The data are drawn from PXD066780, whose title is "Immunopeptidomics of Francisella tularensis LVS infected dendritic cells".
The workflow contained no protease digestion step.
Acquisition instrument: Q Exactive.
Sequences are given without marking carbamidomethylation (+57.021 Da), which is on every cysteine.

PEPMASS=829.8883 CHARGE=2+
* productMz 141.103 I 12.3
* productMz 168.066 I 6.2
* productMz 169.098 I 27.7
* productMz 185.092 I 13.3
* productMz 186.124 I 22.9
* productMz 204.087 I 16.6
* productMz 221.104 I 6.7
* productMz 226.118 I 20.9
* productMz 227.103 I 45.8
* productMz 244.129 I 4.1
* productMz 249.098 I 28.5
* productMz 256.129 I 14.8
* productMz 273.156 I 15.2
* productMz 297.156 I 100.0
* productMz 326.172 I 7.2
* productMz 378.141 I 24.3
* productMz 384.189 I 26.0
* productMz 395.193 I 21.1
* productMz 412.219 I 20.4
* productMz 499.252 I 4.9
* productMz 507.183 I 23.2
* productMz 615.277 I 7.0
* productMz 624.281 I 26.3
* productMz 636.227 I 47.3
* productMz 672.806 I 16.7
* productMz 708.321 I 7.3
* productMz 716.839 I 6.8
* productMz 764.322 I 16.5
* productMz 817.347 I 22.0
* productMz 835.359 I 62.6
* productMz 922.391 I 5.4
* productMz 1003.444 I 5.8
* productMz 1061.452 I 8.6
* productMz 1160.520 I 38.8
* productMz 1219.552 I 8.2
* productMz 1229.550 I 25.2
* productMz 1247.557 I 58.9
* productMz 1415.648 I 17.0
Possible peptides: {"(-17.03)-QHEEEKAPEVSPAQP": "99%"}
Modifications: cyclisation to pyroglutamate on the N-terminus
Chemical formula: C71H107N19O27
Calculated mass: 1657.7584 Da
Matched intensity: 91%
Bonds covered: 11 of 14
Protein: Protein PRRC2C (Prrc2c, Q3TLH4)
Residues: 92-106
Organism: Mus musculus
Measured neutral mass: 1657.762 Da
Assignments:
141.103  int. AP-CO
169.098  int. AP
185.092  int. SP
221.104  a2+
226.118  y2-H2O+
227.103  y2-NH3+
244.129  y2+
249.098  b2+
256.129  int. SPA
297.156  y3-H2O+
326.172  int. PEV
378.141  b3+
384.189  int. SPAQ
395.193  y4-NH3+
412.219  y4+
499.252  y5+
507.183  b4+
615.277  b11-H2O++
624.281  b11++
636.227  b5+
672.806  b12++
708.321  b13++
764.322  b6+
817.347  b7-H2O+
835.359  b7+
1061.452  b9+
1160.520  b10+
1219.552  a11+
1229.550  b11-H2O+
1247.557  b11+
1415.648  b13+